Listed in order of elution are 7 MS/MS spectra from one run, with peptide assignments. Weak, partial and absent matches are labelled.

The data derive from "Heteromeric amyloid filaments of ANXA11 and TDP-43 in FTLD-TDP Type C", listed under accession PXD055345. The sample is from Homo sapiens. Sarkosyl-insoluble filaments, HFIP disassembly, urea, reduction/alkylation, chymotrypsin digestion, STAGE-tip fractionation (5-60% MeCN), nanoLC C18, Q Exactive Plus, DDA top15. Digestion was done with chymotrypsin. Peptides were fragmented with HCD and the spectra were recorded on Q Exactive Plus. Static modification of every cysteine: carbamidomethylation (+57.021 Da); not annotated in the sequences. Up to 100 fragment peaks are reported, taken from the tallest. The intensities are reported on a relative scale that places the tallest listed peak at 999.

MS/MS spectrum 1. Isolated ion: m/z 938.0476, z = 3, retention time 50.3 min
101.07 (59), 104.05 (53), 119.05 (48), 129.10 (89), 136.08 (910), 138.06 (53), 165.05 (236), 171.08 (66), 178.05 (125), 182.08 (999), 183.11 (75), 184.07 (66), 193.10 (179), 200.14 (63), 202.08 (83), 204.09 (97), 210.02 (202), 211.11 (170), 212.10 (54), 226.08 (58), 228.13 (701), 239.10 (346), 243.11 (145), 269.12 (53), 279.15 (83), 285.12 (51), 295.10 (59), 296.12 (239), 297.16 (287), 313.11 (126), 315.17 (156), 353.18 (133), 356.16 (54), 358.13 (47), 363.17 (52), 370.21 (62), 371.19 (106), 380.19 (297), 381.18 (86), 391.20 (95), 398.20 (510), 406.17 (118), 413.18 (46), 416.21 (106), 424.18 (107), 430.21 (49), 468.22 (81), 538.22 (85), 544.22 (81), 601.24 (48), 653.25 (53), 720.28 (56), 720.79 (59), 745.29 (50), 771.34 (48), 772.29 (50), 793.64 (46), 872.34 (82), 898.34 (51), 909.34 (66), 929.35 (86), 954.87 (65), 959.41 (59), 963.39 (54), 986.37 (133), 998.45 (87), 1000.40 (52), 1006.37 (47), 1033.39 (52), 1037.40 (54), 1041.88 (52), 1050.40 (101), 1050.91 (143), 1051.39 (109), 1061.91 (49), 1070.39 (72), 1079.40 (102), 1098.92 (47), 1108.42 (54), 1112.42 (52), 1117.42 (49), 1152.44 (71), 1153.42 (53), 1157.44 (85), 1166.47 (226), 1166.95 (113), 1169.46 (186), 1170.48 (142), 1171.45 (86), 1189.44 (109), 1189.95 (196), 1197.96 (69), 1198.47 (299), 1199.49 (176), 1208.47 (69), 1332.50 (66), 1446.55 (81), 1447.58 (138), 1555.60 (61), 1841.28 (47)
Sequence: LNSTPGGGSGMGGSGM[Oxidation]GGYGRDGMDNQGGY as its M+2 isotope (70%) / LNSTPGGGSGM[Oxidation]GGSGMGGYGRDGMDNQGGY as its M+2 isotope (20%)
Assigned peaks, assuming the first: 182.08 (y1), 239.10 (y2), 296.12 (y3), 424.18 (y4), 538.22 (y5), 653.25 (y6), 1112.42 (y10), 1169.46 (y11), 1332.50 (y12), 1446.55 (y14), 1197.96 (y26++), 228.13 (b2), 315.17 (b3), 416.21 (b4), 959.41 (b11), 406.17 (y4-H2O), 1152.44 (y11-NH3), 1189.44 (y26-NH3++), 211.11 (b2-NH3), 297.16 (b3-H2O), 398.20 (b4-H2O), 200.14 (a2), 184.07 (int NS-H2O), 202.08 (int NS), 212.10 (int PGG), 243.11 (int NQ), 269.12 (int PGGG), 356.16 (int PGGGS), 358.13 (int DNQ), 413.18 (int PGGGSG), 101.07 (imm Q), 104.05 (imm M), 136.08 (imm Y), 1189.95 (y26-NH3++ isotope), 1198.47 (y26++ isotope)

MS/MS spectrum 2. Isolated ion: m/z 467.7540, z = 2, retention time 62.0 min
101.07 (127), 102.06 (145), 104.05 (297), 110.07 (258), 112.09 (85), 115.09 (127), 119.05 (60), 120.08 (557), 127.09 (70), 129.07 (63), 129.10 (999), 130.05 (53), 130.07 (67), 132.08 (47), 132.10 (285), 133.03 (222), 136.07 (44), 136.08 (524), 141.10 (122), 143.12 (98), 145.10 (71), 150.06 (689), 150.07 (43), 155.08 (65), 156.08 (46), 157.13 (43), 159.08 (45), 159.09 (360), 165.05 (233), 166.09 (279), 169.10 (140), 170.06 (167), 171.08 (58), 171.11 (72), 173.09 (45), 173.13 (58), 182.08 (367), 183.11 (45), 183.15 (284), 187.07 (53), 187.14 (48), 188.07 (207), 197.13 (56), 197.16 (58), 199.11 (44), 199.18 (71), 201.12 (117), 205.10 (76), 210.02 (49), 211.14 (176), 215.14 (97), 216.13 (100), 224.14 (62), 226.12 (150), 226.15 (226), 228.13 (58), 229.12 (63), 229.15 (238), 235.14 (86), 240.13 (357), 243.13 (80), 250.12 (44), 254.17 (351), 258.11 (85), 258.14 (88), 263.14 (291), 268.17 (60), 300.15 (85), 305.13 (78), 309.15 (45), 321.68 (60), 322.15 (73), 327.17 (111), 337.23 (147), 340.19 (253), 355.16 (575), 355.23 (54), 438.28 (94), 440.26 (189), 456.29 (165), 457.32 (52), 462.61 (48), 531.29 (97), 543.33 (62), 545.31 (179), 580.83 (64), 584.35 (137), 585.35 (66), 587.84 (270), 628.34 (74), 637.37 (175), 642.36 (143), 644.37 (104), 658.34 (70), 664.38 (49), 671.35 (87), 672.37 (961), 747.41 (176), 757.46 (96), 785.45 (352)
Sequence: TARITELM (95%)
Cleavages seen: 4 of 7
Assigned peaks: 150.06 (y1), 263.14 (y2), 173.09 (b2), 543.33 (b5), 672.37 (b6), 785.45 (b7), 155.08 (b2-H2O), 145.10 (a2), 644.37 (a6), 757.46 (a7), 102.06 (imm E), 104.05 (imm M), 112.09 (imm R-NH3)

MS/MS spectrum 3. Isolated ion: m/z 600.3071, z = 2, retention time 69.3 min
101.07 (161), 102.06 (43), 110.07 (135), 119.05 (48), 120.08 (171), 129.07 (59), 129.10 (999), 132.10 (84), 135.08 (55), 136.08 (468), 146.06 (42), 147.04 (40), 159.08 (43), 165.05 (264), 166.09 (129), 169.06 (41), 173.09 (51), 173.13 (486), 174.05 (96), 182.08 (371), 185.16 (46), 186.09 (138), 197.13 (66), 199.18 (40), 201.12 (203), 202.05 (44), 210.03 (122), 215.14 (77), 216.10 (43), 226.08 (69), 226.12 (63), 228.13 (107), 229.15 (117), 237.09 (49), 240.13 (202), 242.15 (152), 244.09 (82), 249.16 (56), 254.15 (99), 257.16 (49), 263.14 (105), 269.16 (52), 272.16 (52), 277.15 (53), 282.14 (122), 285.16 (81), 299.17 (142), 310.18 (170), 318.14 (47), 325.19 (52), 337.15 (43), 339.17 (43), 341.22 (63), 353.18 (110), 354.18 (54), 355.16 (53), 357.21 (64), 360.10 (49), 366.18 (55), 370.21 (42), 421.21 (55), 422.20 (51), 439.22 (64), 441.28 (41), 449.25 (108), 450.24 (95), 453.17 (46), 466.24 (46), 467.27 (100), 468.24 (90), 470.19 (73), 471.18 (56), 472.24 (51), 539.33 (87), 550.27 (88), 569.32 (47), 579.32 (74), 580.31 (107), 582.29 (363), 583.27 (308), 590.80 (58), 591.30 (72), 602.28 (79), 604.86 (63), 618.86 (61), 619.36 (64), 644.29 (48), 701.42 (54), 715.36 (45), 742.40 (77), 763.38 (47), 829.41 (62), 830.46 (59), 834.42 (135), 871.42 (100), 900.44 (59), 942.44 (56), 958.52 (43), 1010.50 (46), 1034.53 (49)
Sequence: QGLANLYEKY as its M+1 isotope (99%)
Cleavages seen: 8 of 9
Assigned peaks: 182.08 (y1), 310.18 (y2), 439.22 (y3), 602.28 (y4), 715.36 (y5), 829.41 (y6), 900.44 (y7), 186.09 (b2), 299.17 (b3), 370.21 (b4), 421.21 (y3-H2O), 169.06 (b2-NH3), 282.14 (b3-NH3), 353.18 (b4-NH3), 466.24 (b5-H2O), 579.32 (b6-H2O), 580.31 (b6-NH3), 742.40 (b7-H2O), 871.42 (b8-H2O), 101.07 (a1), 590.80 (precursor-H2O++), 591.30 (precursor-NH3++), 242.15 (int GLA), 102.06 (imm E), 136.08 (imm Y)

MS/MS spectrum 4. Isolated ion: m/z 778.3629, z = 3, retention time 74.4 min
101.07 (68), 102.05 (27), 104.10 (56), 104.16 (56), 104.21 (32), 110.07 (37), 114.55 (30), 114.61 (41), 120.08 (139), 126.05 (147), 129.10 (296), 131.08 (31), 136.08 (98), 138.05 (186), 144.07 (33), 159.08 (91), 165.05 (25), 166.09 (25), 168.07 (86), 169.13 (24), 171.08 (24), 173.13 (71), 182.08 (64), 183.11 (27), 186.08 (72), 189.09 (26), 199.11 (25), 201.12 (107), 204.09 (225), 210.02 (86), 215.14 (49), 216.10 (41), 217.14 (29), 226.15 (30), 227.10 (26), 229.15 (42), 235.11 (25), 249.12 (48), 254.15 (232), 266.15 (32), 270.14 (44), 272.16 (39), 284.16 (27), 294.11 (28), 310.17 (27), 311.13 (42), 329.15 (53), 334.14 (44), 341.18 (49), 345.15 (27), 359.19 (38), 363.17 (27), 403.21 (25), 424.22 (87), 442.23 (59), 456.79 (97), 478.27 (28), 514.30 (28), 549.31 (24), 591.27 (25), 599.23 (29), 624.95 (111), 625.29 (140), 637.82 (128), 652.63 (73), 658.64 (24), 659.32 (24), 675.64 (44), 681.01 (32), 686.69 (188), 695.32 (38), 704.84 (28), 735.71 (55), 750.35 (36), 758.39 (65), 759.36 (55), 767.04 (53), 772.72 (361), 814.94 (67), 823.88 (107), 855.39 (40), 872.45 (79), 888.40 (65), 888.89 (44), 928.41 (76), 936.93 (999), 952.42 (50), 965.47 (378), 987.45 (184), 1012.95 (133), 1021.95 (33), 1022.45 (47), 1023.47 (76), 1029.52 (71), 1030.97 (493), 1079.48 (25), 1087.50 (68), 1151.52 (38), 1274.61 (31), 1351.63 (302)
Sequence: ASISTPEEQDFINNRYREY as its M+1 isotope (99%)
Cleavages seen: 10 of 18
Assigned peaks: 182.08 (y1), 637.82 (y9++), 695.32 (y10++), 759.36 (y11++), 823.88 (y12++), 888.40 (y13++), 936.93 (y14++), 987.45 (y15++), 1030.97 (y16++), 1087.50 (y17++), 159.08 (b2), 272.16 (b3), 359.19 (b4), 750.35 (y11-H2O++), 928.41 (y14-NH3++), 1021.95 (y16-H2O++), 1022.45 (y16-NH3++), 254.15 (b3-H2O), 341.18 (b4-H2O), 442.23 (b5-H2O), 131.08 (a2), 599.23 (int PEEQD), 101.07 (imm Q), 102.05 (imm E), 120.08 (imm F), 136.08 (imm Y)

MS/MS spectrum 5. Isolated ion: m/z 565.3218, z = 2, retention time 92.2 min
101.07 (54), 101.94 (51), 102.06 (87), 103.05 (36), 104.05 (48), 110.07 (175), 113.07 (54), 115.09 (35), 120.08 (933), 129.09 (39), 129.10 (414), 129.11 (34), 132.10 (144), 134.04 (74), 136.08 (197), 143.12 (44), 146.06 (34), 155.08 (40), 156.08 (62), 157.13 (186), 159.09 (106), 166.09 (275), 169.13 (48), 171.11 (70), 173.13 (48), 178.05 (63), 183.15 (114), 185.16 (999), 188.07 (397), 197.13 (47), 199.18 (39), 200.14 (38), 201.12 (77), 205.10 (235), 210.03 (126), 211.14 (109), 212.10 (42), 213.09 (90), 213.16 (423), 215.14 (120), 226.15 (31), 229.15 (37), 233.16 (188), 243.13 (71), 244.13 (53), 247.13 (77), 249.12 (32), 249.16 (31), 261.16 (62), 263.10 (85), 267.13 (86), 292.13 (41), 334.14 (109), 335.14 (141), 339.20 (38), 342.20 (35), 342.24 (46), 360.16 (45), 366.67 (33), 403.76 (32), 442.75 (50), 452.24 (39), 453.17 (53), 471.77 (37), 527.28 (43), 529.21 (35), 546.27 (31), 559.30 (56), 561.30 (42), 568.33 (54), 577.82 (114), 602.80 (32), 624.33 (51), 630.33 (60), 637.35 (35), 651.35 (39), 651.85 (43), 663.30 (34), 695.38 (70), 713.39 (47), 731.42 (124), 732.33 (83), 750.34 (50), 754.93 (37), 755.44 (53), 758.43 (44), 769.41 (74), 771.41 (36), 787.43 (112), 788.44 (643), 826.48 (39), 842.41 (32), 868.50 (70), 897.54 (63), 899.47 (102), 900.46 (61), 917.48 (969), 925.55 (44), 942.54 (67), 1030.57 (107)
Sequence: VLEGGIRSLW (99%)
Cleavages seen: 5 of 9
Assigned peaks: 205.10 (y1), 731.42 (y6), 788.44 (y7), 917.48 (y8), 1030.57 (y9), 213.16 (b2), 342.20 (b3), 925.55 (b9), 771.41 (y7-NH3), 899.47 (y8-H2O), 900.46 (y8-NH3), 185.16 (a2), 102.06 (imm E), 159.09 (imm W)

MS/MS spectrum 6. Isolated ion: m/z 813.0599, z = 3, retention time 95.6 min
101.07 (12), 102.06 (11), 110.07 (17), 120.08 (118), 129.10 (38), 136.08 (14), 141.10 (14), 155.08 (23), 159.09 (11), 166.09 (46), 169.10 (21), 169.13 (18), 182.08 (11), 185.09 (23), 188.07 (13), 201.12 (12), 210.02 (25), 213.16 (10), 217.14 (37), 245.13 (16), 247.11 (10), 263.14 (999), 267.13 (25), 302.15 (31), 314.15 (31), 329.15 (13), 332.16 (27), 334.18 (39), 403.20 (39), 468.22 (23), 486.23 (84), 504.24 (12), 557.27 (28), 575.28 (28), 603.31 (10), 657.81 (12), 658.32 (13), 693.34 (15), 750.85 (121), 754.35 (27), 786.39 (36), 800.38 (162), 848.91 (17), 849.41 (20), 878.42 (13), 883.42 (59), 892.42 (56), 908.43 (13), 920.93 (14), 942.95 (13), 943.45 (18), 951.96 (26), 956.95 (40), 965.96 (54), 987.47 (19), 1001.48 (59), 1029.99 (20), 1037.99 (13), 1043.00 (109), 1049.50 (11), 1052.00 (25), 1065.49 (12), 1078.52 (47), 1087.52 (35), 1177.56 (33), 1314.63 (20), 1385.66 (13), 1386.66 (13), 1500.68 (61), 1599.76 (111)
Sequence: IMDEFGSRIQHADVPSFATAPF as its M+1 isotope (99%)
Cleavages seen: 14 of 21
Assigned peaks: 166.09 (y1), 263.14 (y2), 334.18 (y3), 245.13 (b2), 1049.50 (b9), 1177.56 (b10), 1314.63 (b11), 657.81 (b11++), 1385.66 (b12), 693.34 (b12++), 1500.68 (b13), 750.85 (b13++), 1599.76 (b14), 800.38 (b14++), 848.91 (b15++), 892.42 (b16++), 965.96 (b17++), 1001.48 (b18++), 1052.00 (b19++), 1087.52 (b20++), 883.42 (b16-H2O++), 956.95 (b17-H2O++), 1043.00 (b19-H2O++), 1078.52 (b20-H2O++), 217.14 (a2), 332.16 (a3), 141.10 (int AP-CO), 169.10 (int AP), 185.09 (int PS), 403.20 (int PSFA), 504.24 (int PSFAT), 575.28 (int PSFATA), 101.07 (imm Q), 102.06 (imm E), 110.07 (imm H), 120.08 (imm F), 658.32 (b11++ isotope), 849.41 (b15++ isotope), 1386.66 (b12 isotope)

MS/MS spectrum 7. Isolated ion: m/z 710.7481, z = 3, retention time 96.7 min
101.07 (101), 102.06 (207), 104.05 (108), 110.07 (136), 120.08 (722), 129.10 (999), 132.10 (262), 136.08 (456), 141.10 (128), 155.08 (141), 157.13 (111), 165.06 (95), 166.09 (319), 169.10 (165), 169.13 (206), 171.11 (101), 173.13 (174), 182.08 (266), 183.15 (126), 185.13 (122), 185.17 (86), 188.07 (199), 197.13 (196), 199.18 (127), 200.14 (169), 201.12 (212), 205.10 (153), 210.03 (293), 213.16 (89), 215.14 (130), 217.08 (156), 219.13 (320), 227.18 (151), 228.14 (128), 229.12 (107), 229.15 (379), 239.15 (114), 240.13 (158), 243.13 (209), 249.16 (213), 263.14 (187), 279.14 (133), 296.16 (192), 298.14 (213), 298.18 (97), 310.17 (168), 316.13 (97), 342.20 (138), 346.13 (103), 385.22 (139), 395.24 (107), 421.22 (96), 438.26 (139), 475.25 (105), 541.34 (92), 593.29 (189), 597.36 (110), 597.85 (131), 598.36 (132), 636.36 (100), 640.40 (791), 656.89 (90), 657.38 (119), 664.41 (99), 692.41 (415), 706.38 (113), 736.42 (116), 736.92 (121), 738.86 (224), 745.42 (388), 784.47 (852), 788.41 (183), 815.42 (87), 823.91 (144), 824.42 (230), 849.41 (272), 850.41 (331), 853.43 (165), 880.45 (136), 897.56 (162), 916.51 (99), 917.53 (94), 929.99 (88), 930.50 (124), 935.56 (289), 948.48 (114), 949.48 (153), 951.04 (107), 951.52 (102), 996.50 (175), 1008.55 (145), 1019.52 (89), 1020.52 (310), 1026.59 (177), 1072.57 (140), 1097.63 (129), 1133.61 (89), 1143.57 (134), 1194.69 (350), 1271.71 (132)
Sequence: AKVELVPPTPAEIPRAIQSL as its M+1 isotope (99%)
Cleavages seen: 10 of 19
Assigned peaks: 132.10 (y1), 219.13 (y2), 784.47 (y7), 897.56 (y8), 1026.59 (y9), 1097.63 (y10), 1194.69 (y11), 597.85 (y11++), 745.42 (y14++), 200.14 (b2), 541.34 (b5), 640.40 (b6), 935.56 (b9), 201.12 (y2-H2O), 736.42 (y14-H2O++), 736.92 (y14-NH3++), 141.10 (b3-H2O++), 296.16 (int PPT), 298.14 (int PAE), 342.20 (int VEL), 593.29 (int PPTPAE), 101.07 (imm Q), 102.06 (imm E), 598.36 (y11++ isotope)